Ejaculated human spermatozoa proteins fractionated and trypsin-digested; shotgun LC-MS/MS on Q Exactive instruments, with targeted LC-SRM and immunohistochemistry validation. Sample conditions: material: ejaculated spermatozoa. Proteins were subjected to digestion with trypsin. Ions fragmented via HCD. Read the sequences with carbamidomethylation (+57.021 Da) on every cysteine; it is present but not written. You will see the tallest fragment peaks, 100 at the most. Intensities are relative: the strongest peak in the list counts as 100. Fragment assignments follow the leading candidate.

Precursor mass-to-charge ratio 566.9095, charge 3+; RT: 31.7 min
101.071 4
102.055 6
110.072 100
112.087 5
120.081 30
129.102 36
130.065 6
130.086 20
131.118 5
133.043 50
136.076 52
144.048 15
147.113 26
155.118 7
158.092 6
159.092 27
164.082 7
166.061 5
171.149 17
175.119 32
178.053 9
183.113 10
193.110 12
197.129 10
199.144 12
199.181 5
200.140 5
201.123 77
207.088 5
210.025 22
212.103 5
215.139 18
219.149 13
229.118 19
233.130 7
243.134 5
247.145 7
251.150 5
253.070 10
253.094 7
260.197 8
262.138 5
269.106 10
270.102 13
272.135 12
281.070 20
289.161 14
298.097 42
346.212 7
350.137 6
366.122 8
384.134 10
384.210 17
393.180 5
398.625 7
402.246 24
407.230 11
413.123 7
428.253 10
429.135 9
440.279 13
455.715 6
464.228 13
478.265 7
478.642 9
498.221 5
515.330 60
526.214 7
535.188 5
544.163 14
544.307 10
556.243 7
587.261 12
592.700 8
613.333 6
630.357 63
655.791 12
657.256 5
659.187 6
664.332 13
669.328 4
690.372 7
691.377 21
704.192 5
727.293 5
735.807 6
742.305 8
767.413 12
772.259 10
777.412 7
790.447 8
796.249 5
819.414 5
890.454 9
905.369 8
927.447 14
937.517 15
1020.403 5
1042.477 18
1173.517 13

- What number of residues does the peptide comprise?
  Residues: 13.

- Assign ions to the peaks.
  {"110.07": "imm. H", "112.09": "imm. R-NH3", "133.04": "imm. C(cam)", "158.09": "y1-NH3", "175.12": "y1", "201.12": "a2", "229.12": "b2", "253.09": "internal HD", "269.11": "internal HM", "270.10": "internal CH-CO", "272.14": "y2-NH3", "289.16": "y2", "298.10": "internal CH", "384.13": "internal HMD", "384.21": "y6^2", "402.25": "y3", "413.12": "internal DCH", "429.14": "internal CHM", "455.72": "y7-NH3^2", "464.23": "y7^2", "515.33": "y4", "526.21": "b4", "535.19": "b8^2", "544.16": "internal CHMD", "587.26": "y9^2", "592.70": "b9^2", "613.33": "y5-NH3", "630.36": "y5", "655.79": "y10^2", "657.26": "b5", "727.29": "y11-NH3^2", "735.81": "y11^2", "767.41": "y6", "927.45": "y7", "1042.48": "y8", "1173.52": "y9"}

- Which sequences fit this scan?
    N(+0.98)LCHMDCHDLLNR (confidence 99%)

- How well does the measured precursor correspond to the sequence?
  With a calculated m/z of 566.9097, the error comes to -0.3 ppm.

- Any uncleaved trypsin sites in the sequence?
  No missed cleavages.

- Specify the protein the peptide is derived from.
  Sperm acrosome-associated protein 5 (SPACA5, Q96QH8), residues 94 to 106.